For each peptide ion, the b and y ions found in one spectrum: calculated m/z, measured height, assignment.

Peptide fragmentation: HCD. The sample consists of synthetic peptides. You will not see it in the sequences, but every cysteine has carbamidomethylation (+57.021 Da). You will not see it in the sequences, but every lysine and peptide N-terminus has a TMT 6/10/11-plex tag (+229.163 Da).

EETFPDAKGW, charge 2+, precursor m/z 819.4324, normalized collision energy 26
690.414 (100) [y4]
948.451 (94) [b6]
902.493 (67) [y6]
736.371 (48) [b4]
688.877 (40) [b8^2]
717.387 (31) [b9^2]
1150.609 (26) [y8]
488.255 (25) [b2]
1279.652 (23) [y9]
359.213 (20) [b1]
589.303 (17) [b3]
1049.562 (16) [y7]
619.377 (8) [y3]

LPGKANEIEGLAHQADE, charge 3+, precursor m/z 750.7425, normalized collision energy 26
826.493 (100) [b12^2]
790.974 (48) [b11^2]
895.022 (45) [b13^2]
343.254 (38) [b1]
599.242 (36) [y5]
705.922 (33) [b9^2]
954.487 (31) [y16^2]
462.183 (29) [y4]
734.432 (21) [b10^2]
584.858 (17) [b7^2]
641.400 (17) [b8^2]
670.279 (14) [y6]
840.385 (10) [y8]
148.060 (5) [y1]
263.087 (5) [y2]
427.797 (2) [b4^2]
463.315 (2) [b5^2]
520.337 (2) [b6^2]
969.427 (2) [y9]

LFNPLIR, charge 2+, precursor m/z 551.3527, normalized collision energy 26
175.119 (100) [y1]
927.586 (75) [b6]
814.502 (59) [b5]
604.366 (55) [b3]
759.451 (40) [y6]
343.254 (27) [b1]
498.340 (10) [y4]
490.323 (8) [b2]
288.203 (3) [y2]

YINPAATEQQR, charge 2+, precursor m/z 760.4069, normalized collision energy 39
393.234 (100) [b1]
620.361 (63) [b3]
506.318 (39) [b2]
900.453 (37) [y8]
175.119 (32) [y1]
431.236 (26) [y3]
1014.496 (22) [y9]
1127.580 (17) [y10]
788.450 (14) [b5]
859.488 (11) [b6]
732.363 (8) [y6]
303.178 (6) [y2]
661.326 (6) [y5]
803.401 (6) [y7]
560.279 (5) [y4]
717.413 (4) [b4]
960.535 (4) [b7]
1089.578 (4) [b8]
450.730 (2) [y8^2]
1217.636 (1) [b9]

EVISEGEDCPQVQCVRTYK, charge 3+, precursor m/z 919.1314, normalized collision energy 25
834.432 (100) [y11^2]
1088.531 (54) [b8]
1093.014 (31) [y16^2]
984.977 (29) [y14^2]
1149.556 (25) [y17^2]
1199.091 (23) [y18^2]
571.365 (22) [b3]
787.440 (22) [b5]
359.213 (16) [b1]
458.281 (16) [b2]
1248.562 (14) [b9]
754.416 (12) [y10^2]
973.504 (10) [b7]
891.945 (9) [y12^2]
376.276 (8) [y1]
658.397 (8) [b4]
1049.498 (7) [y15^2]
1183.646 (5) [y7]
592.326 (4) [y7^2]
844.461 (4) [b6]
956.466 (4) [y13^2]
1190.559 (4) [b18^2]
528.297 (3) [y6^2]
640.387 (2) [y3]
641.861 (2) [y8^2]